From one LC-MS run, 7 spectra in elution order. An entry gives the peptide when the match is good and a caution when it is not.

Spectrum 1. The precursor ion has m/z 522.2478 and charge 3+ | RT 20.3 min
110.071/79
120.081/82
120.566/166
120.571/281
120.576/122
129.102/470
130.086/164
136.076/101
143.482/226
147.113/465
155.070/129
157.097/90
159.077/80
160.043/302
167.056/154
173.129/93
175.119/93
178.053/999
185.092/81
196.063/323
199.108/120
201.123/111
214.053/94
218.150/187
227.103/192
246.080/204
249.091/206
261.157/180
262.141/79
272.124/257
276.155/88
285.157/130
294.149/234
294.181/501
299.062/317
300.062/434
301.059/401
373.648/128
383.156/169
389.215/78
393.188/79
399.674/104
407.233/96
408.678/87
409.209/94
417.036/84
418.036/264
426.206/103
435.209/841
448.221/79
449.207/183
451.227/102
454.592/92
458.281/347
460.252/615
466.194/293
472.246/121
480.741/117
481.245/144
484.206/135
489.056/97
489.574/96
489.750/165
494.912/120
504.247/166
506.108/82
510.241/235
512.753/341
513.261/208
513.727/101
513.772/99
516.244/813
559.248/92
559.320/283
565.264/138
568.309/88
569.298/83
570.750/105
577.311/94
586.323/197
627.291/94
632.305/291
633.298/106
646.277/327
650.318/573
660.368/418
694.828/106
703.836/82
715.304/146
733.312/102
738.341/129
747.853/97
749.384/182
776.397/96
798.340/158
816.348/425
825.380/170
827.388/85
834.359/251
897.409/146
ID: ASERDSST[-18.0106]VENLM[+15.9949]K
ID confidence: favoured, 80%
Other contenders: ASERDSS[-18.0106]TVENLM[+15.9949]K (outside chance, 5%)
These differ only in where the modification sits.
Organism: Caenorhabditis elegans
Fragment annotation, assuming the first:
ion	m/z
y(1)-H2O+	129.10
y(1)-NH3+	130.09
y(1)+	147.11
b(2)+	159.08
y(2)+	294.15
b(8)-H2O++	399.67
y(3)+	407.23
b(8)++	408.68
b(4)-H2O+	426.21
b(9)-H2O++	449.21
y(8)-H2O++	451.23
y(4)-NH3+	504.25
b(10)-H2O++	513.73
precursor-H2O+++	516.24
b(5)+	559.25
b(11)-H2O++	570.75
y(5)-CH4SO+	586.32
b(12)-H2O++	627.29
y(5)-H2O+	632.31
y(5)-NH3+	633.30
b(6)+	646.28
y(5)+	650.32
y(12)-H2O++	694.83
y(12)++	703.84
b(7)-H2O+	715.30
b(7)+	733.31
y(13)-H2O++	738.34
y(6)+	749.38
b(8)-H2O+	798.34
b(8)+	816.35
b(9)-H2O+	897.41

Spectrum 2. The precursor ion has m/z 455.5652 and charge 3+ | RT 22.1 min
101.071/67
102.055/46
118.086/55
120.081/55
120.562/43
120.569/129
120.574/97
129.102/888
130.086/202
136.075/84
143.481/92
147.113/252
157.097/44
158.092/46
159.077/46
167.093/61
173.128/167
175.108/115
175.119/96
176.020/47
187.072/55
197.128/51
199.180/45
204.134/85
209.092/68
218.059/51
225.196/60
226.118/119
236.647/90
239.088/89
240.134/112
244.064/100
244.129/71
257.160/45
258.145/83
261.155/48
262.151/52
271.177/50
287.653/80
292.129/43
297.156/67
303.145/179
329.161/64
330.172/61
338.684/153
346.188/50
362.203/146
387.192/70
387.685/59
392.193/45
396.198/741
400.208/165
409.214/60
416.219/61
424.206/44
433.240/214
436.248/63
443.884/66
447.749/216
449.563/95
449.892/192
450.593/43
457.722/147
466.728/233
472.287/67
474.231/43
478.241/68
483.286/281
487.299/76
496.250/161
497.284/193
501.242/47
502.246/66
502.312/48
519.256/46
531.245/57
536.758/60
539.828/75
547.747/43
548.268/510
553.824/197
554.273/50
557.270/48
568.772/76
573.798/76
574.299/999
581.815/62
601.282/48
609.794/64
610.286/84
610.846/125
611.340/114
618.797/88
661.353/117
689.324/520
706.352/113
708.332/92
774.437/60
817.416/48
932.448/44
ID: [+26.0157]-YRIDDKDASQK
ID confidence: probable, 85%
Modified residues: an acetaldehyde adduct on the N-terminus
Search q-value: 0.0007
Organism: Caenorhabditis elegans
Fragment annotation:
ion	m/z
imm Q	101.07
y(1)-H2O+	129.10
y(1)-NH3+	130.09
imm Y	136.08
y(1)+	147.11
internal-AS	159.08
internal-DA	187.07
internal-DK	244.13
y(2)-H2O+	257.16
y(2)-NH3+	258.15
b(4)++	287.65
b(2)-NH3+	329.16
y(6)-NH3++	330.17
y(6)++	338.68
b(2)+	346.19
y(3)+	362.20
y(7)-H2O++	387.19
y(7)-NH3++	387.69
y(7)++	396.20
b(6)-H2O++	400.21
b(6)++	409.21
y(4)+	433.24
precursor-H2O+++	449.56
precursor-NH3+++	449.89
b(7)-H2O++	457.72
b(7)++	466.73
b(8)++	502.25
y(5)-NH3+	531.25
b(9)-H2O++	536.76
y(5)+	548.27
b(4)-NH3+	557.27
b(4)+	574.30
b(10)-NH3++	601.28
b(10)++	609.79
b(5)+	689.32
b(6)+	817.42
b(7)+	932.45

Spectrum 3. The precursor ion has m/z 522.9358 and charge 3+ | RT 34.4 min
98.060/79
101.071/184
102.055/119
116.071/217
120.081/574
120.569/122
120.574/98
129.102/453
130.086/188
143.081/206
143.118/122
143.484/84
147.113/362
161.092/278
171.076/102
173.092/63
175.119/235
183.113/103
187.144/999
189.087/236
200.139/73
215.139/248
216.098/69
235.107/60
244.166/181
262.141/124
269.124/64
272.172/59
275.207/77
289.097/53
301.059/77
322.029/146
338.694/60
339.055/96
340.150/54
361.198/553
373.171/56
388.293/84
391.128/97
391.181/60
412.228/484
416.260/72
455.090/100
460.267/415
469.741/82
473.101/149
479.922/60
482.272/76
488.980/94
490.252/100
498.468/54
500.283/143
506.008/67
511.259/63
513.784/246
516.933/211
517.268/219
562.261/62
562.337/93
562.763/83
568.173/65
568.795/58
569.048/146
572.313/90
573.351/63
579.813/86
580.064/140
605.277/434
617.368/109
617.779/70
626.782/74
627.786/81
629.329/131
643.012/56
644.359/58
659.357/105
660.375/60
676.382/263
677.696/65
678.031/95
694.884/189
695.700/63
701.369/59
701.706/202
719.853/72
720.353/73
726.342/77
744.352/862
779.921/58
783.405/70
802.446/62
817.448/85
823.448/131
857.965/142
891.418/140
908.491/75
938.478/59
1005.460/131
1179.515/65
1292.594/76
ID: no confident match

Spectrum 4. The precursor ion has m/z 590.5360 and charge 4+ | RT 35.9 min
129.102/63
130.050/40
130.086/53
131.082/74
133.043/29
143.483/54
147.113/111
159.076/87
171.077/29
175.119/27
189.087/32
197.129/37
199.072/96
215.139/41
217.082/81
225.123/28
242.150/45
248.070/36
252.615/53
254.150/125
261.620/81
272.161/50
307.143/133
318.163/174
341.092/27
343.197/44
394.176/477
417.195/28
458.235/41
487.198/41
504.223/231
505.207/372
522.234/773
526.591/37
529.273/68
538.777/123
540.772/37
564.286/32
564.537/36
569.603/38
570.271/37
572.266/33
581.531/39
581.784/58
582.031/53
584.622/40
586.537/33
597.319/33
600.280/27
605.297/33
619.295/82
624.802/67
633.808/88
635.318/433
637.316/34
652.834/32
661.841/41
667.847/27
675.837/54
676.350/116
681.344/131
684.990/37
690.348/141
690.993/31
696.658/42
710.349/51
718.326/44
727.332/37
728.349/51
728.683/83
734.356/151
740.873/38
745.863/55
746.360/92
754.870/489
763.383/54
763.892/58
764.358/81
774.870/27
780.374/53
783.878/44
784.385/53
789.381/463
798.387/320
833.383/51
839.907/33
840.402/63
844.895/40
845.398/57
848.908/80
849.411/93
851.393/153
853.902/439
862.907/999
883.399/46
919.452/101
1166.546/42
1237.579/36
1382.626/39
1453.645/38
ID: GTIANDKGEHVSIE[+57.0215]SEIQSC[+57.0215]K
ID confidence: outside chance, 20%
Other contenders: GTIANDKGEH[+57.0215]VSIESEIQSC[+57.0215]K (outside chance, 20%); GTIANDK[+57.0215]GEHVSIESEIQSC[+57.0215]K (outside chance, 20%); GTIANDKGE[+57.0215]HVSIESEIQSC[+57.0215]K (outside chance, 10%)
These differ only in where the modification sits.
Fragment annotation, assuming the first:
ion	m/z
y(1)-H2O+	129.10
y(1)-NH3+	130.09
a(2)+	131.08
imm C(cam)	133.04
y(1)+	147.11
b(2)+	159.08
internal-SE-CO	189.09
internal-TI-H2O	197.13
internal-SE-H2O	199.07
internal-TI	215.14
internal-SE	217.08
internal-IQ	242.15
internal-SC[+57.0215]	248.07
y(4)-H2O++	252.62
b(3)-H2O+	254.15
y(4)++	261.62
b(3)+	272.16
y(2)+	307.14
y(5)++	318.16
b(4)+	343.20
y(3)+	394.18
y(7)-H2O++	417.20
y(4)-H2O+	504.22
y(4)-NH3+	505.21
y(4)+	522.23
b(6)+	572.27
b(12)++	605.30
y(10)++	619.30
y(5)+	635.32
b(13)-H2O++	652.83
b(13)++	661.84
y(18)+++	696.66
y(12)-H2O++	728.35
y(19)+++	734.36
b(14)-H2O++	745.86
b(14)-H2O++ M+1	746.36
b(14)++	754.87
y(6)+	764.36
b(15)-H2O++	789.38
b(15)++	798.39
y(7)-H2O+	833.38
y(7)+	851.39
b(16)-H2O++	853.90
b(16)++	862.91
b(17)++	919.45
y(10)+	1237.58

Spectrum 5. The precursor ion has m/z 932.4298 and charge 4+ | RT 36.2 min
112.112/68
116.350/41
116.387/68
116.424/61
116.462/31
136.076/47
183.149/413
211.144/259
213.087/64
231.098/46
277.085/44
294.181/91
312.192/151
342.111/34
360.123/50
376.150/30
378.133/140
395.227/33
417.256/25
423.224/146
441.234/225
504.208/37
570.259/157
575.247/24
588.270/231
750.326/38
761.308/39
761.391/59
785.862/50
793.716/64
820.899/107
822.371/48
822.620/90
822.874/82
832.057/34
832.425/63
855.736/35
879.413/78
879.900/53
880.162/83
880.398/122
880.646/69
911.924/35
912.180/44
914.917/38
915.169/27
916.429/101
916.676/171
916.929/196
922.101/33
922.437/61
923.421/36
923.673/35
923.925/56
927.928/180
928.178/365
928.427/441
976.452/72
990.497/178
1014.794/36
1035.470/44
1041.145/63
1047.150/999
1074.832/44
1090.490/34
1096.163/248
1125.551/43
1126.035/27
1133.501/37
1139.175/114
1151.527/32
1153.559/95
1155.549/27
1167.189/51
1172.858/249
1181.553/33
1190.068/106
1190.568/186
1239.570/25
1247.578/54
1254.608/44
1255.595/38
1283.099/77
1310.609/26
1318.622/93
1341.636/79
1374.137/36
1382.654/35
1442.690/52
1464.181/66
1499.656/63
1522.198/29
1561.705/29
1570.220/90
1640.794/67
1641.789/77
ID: [+26.0157]-ALTEM[+15.9949]PDYQAADERPNNQPTTSTYGTANTENRK
ID confidence: probable, 90%
Modified residues: an acetaldehyde adduct on the N-terminus and oxidation on M5
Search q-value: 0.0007
Organism: Caenorhabditis elegans
Fragment annotation:
ion	m/z
imm Y	136.08
a(2)+	183.15
b(2)+	211.14
internal-PD	213.09
internal-TE	231.10
internal-EM[+15.9949]	277.09
b(3)-H2O+	294.18
b(3)+	312.19
internal-M[+15.9949]PD	360.12
internal-PDY	376.15
internal-TEM[+15.9949]	378.13
y(3)+	417.26
b(4)-H2O+	423.22
b(4)+	441.23
internal-PDYQ	504.21
b(5)-H2O+	570.26
internal-PDYQA	575.25
b(5)+	588.27
y(6)+	761.39
y(21)+++	793.72
y(15)++	820.90
y(22)+++	832.06
y(7)+	832.43
y(23)+++	855.74
y(24)+++	879.41
y(31)++++	879.90
precursor-CH4SO++++	916.43
precursor-CH4SO++++ M+1	916.68
precursor-CH4SO++++ M+2	916.93
y(25)+++	922.10
y(25)+++ M+1	922.44
precursor-H2O++++	927.93
precursor-NH3++++	928.18
precursor-NH3++++ M+1	928.43
y(26)+++	976.45
y(9)+	990.50
y(27)+++	1014.79
y(28)+++	1047.15
y(29)+++	1096.16
y(20)++	1125.55
y(30)+++	1139.18
y(10)+	1153.56
y(31)+++	1172.86
y(21)-NH3++	1181.55
y(21)++	1190.07
y(21)++ M+1	1190.57
y(22)++	1247.58
y(11)+	1254.61
y(23)++	1283.10
y(24)++	1318.62
y(12)+	1341.64
y(25)-NH3++	1374.14
y(25)++	1382.65
y(13)+	1442.69
y(26)++	1464.18
y(28)-NH3++	1561.71
y(28)++	1570.22
y(15)+	1640.79
y(15)+ M+1	1641.79

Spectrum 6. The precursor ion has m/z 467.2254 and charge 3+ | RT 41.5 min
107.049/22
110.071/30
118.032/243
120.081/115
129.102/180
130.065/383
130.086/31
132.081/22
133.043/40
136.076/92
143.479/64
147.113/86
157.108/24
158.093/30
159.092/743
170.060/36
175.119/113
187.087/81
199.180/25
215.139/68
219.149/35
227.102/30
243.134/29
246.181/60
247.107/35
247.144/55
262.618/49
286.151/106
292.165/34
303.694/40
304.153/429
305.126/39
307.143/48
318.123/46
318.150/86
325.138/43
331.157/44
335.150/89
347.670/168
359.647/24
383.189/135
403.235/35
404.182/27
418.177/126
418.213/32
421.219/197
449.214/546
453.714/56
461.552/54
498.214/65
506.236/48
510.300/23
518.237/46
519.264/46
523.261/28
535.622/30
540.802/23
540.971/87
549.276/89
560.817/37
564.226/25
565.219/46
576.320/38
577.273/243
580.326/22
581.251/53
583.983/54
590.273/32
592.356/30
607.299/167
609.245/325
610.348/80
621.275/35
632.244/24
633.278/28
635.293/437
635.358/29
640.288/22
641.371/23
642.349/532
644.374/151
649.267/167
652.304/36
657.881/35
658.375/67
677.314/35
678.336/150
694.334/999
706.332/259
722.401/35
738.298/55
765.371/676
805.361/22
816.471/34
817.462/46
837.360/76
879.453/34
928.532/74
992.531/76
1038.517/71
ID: REYWALT[-18.0106]YC[+57.0215]R
ID confidence: probable, 90%
Modified residues: dehydration on T7 and carbamidomethylation on C9
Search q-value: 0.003
Organism: Caenorhabditis elegans
Fragment annotation:
ion	m/z
imm C(cam)	133.04
imm Y	136.08
y(1)-H2O+	157.11
y(1)-NH3+	158.09
imm W	159.09
y(1)+	175.12
internal-T[-18.0106]Y	247.11
b(2)+	286.15
y(2)-NH3+	318.12
b(4)++	318.15
y(2)+	335.15
y(5)++	347.67
y(6)++	383.19
a(3)+	421.22
b(3)+	449.21
precursor-NH3+++	461.55
y(3)+	498.21
y(4)-NH3+	564.23
y(4)+	581.25
a(4)+	607.30
b(4)+	635.29
a(5)+	678.34
y(5)+	694.33
b(5)+	706.33
y(6)+	765.37

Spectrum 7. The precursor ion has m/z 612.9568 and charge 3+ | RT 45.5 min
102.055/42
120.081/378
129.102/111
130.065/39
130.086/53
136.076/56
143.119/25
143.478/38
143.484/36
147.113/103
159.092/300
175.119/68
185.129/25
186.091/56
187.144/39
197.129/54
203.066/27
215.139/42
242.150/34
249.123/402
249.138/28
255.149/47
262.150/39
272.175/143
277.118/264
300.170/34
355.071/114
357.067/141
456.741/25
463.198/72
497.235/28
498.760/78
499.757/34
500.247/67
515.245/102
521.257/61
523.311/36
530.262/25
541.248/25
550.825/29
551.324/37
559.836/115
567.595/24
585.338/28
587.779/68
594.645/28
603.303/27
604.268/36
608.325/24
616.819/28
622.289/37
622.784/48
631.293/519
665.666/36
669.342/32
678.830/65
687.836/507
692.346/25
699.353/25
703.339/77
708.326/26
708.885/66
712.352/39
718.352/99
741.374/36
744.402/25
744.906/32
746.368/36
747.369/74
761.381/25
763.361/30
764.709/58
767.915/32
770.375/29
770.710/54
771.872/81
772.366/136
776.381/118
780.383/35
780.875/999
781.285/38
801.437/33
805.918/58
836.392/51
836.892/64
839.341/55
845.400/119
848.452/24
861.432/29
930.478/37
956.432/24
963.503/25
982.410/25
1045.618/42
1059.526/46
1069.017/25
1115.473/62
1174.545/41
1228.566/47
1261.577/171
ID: FEWLSDEEAH[+57.0215]FNKK
ID confidence: outside chance, 35%
Other contenders: FEWLSDEEAHFNK[+57.0215]K (outside chance, 30%)
These differ only in where the modification sits.
Fragment annotation, assuming the first:
ion	m/z
imm E	102.06
imm F	120.08
y(1)-H2O+	129.10
y(1)-NH3+	130.09
y(1)+	147.11
imm W	159.09
internal-SD	203.07
a(2)+	249.12
internal-WL-CO	272.18
b(2)+	277.12
internal-WL	300.17
y(7)-H2O++	456.74
b(3)+	463.20
y(8)-H2O++	521.26
y(8)++	530.26
y(9)++	587.78
y(10)-H2O++	622.29
y(10)-NH3++	622.78
y(10)++	631.29
y(11)-H2O++	678.83
y(11)++	687.84
y(12)-H2O++	771.87
y(12)-NH3++	772.37
y(12)++	780.88
y(6)+	801.44
y(13)-H2O++	836.39
y(13)-NH3++	836.89
y(13)++	845.40
y(7)+	930.48
y(8)+	1059.53
y(9)+	1174.55
y(10)+	1261.58

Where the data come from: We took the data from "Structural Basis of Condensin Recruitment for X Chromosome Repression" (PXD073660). The material is from Caenorhabditis elegans. Recombinant proteins cross-linked with 0.5 mM BS3, cross-linked bands excised from SDS-PAGE, in-gel trypsin digest; Vanquish Neo with 50 cm µPAC Neo column, 60 min gradient; Orbitrap Ascend DDA, stepped HCD. The sample: treatment: BS3 cross-linking; dose: 0.5 mM BS3; extract: in-gel trypsin digest of cross-linked bands. The peptides come from proteins digested with trypsin. Measured on Orbitrap Ascend.